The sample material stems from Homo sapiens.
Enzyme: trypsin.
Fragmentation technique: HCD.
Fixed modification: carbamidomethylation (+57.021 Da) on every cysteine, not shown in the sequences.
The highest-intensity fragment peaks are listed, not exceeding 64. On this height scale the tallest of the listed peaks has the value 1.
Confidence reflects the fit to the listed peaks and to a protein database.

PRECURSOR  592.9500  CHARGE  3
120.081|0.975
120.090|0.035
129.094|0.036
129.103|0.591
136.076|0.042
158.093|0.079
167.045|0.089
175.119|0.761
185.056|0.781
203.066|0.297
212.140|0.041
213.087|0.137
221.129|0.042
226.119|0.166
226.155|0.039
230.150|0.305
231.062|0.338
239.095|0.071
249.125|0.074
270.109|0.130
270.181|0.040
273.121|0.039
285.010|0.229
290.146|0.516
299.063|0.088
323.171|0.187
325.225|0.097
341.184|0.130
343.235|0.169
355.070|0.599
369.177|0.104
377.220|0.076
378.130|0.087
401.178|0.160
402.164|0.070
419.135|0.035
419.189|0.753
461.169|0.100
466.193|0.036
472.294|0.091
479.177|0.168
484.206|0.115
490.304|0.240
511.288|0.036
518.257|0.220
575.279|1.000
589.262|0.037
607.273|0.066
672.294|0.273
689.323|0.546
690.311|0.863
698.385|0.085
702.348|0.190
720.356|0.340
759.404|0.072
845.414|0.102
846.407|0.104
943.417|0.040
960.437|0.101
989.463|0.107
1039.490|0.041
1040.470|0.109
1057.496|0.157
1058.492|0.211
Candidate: DDFTKIPN[+0.9840]GVNGVEDR (98%)
Molecular formula: C75H117N21O29 | Calculated mass: 1775.8326 Da | Source protein: Dihydropyrimidinase (DPYS, Q14117) | Location: 340-355 | Precursor neutral mass: 1775.828 Da
Assignments:
120.081|0.975 = imm(F)
120.090|0.035 = unknown
129.094|0.036 = unknown
129.103|0.591 = unknown
136.076|0.042 = unknown
158.093|0.079 = y1-NH3
167.045|0.089 = unknown
175.119|0.761 = y1
185.056|0.781 = unknown
203.066|0.297 = a2
212.140|0.041 = int TK-H2O
213.087|0.137 = int PN[+0.9840]
221.129|0.042 = int FT-CO
226.119|0.166 = unknown
226.155|0.039 = unknown
230.150|0.305 = int TK
231.062|0.338 = b2
239.095|0.071 = unknown
249.125|0.074 = int FT
270.109|0.130 = int PN[+0.9840]G
270.181|0.040 = unknown
273.121|0.039 = y2-NH3
285.010|0.229 = unknown
290.146|0.516 = y2
299.063|0.088 = unknown
323.171|0.187 = unknown
325.225|0.097 = int TKI-H2O
341.184|0.130 = unknown
343.235|0.169 = int TKI
355.070|0.599 = unknown
369.177|0.104 = int PN[+0.9840]GV
377.220|0.076 = int FTK
378.130|0.087 = b3
401.178|0.160 = y3-H2O
402.164|0.070 = y3-NH3
419.135|0.035 = unknown
419.189|0.753 = y3
461.169|0.100 = b4-H2O
466.193|0.036 = unknown
472.294|0.091 = unknown
479.177|0.168 = b4
484.206|0.115 = unknown
490.304|0.240 = int FTKI
511.288|0.036 = unknown
518.257|0.220 = y4
575.279|1.000 = y5
589.262|0.037 = b5-H2O
607.273|0.066 = b5
672.294|0.273 = y6-NH3
689.323|0.546 = y6
690.311|0.863 = unknown
698.385|0.085 = unknown
702.348|0.190 = b6-H2O
720.356|0.340 = b6
759.404|0.072 = unknown
845.414|0.102 = y8
846.407|0.104 = unknown
943.417|0.040 = y9-NH3
960.437|0.101 = y9
989.463|0.107 = b9
1039.490|0.041 = y10-H2O
1040.470|0.109 = y10-NH3
1057.496|0.157 = y10
1058.492|0.211 = unknown